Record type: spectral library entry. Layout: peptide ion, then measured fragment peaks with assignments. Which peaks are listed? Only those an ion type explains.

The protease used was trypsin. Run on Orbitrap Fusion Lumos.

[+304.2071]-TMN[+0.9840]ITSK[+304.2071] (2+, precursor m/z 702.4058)
moz:305.214, y:55, assignment:tag ion
moz:406.263, y:18, assignment:b1+
moz:451.320, y:100, assignment:y1+
moz:537.304, y:15, assignment:b2+
moz:538.351, y:26, assignment:y2+
moz:639.403, y:30, assignment:y3+
moz:652.330, y:66, assignment:b3+
moz:752.482, y:52, assignment:y4+
moz:765.413, y:17, assignment:b4+
moz:867.513, y:14, assignment:y5+
moz:998.542, y:14, assignment:y6+
Estimated confidence: confident